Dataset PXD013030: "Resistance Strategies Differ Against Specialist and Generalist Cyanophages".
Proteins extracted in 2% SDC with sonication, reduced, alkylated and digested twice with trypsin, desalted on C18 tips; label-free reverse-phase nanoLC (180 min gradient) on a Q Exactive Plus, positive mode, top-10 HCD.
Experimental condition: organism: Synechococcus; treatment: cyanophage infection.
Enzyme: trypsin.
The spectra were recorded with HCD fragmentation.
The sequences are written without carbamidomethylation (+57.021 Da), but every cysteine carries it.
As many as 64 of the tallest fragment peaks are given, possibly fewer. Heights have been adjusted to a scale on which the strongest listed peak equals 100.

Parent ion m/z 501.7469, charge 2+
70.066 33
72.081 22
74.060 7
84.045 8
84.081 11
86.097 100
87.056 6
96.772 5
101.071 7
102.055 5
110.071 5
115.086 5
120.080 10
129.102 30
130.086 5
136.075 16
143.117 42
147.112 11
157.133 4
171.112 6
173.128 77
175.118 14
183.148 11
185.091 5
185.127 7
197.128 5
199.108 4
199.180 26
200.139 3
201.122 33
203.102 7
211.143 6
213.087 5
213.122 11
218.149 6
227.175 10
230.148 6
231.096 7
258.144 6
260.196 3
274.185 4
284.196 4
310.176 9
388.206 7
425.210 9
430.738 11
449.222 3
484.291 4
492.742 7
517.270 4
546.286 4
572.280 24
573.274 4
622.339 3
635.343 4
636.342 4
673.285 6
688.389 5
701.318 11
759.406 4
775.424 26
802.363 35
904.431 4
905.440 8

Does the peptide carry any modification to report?
Negative.

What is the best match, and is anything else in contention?
SLTEFSYR - high, 99%

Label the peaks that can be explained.
imm L/I	86.10
a2	173.13
y6	802.36
b2	201.12
y4	572.28
imm Y	136.08
y1	175.12
y5	701.32
imm F	120.08
y3	425.21
imm E-H2O	84.05
int TE-CO	203.10
int TE	231.10
imm T	74.06
precursor-H2O(2+)	492.74
imm E	102.06
int TE-H2O	213.09
y7-H2O(2+)	449.22

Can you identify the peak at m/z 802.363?
The m/z 802.363 peak is y6, meaning the last 6 residues (TEFSYR), charge 1+.

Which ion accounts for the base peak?
m/z 86.097: imm L/I, the immonium ion of leucine or isoleucine.

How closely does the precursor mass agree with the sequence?
Theoretical m/z 501.7482; mass error -2.6 ppm.

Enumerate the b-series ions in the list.
b2.